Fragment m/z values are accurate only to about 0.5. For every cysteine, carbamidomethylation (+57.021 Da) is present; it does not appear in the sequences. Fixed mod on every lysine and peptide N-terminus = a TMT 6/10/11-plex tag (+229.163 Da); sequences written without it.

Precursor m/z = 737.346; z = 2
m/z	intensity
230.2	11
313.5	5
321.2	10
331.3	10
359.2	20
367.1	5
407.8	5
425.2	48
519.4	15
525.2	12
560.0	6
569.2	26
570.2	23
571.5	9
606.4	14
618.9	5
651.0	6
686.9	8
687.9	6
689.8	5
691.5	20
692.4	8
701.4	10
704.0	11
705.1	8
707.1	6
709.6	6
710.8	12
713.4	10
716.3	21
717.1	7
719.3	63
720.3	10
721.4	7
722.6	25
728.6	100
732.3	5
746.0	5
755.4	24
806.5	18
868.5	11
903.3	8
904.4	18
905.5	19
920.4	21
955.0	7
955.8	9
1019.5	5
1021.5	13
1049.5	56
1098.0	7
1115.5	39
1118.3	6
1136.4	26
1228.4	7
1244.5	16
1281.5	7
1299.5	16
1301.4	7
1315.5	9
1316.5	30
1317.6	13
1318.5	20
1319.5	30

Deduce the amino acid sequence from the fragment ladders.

A neutral mass of 1472.677 Da follows from the precursor at m/z 737.346 with charge 2+.

y series from the C-terminal end, starting value H2O + H+ (19.018):
y ion 425.2: +406.2 = an open gap
y ion 755.4: +330.2 = an open gap
y ion 868.5: +113.1 = L/I
y ion 1115.5: +247.0 = a gap that fits C(+57.02) + S (order open)
From the last y ion to the whole peptide (MH+): 358.2 = E with the terminal +229.16

Stepping through the b ions from the N-terminus, beginning from a proton (1.007):
b1 359.2: +358.2 = E with the terminal +229.16
b2 519.4: +160.2 = C(+57.02)
b3 606.4: +87.0 = S
b4 719.3: +112.9 = L/I
b5 806.5: +87.2 = S
b6 920.4: +113.9 = N
b7 1049.5: +129.1 = E
b8 1136.4: +86.9 = S
b9 1299.5: +163.1 = Y
The whole peptide (MH+ - H2O) lies 156.2 above the last b ion, matching R

The matching sequence is ECSLSNESYR, which has a calculated mass of 1472.677 Da. The steps do not tell L from I, so the letters chosen there are not shown by the ladders.

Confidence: 0.99
Ion assignments: [(425.2, "y3 +SYR"), (755.4, "y6 +SNE"), (868.5, "y7 +L"), (1115.5, "y9 +CS"), (359.2, "b1 +E"), (519.4, "b2 +C"), (606.4, "b3 +S"), (719.3, "b4 +L"), (806.5, "b5 +S"), (920.4, "b6 +N"), (1049.5, "b7 +E"), (1136.4, "b8 +S"), (1299.5, "b9 +Y"), (321.2, "y2-NH3"), (701.4, "b4-H2O"), (1281.5, "b9-H2O"), (331.3, "a1"), (691.5, "a4"), (1021.5, "a7"), (728.6, "parent-H2O^2+"), (720.3, "b4 isotope")]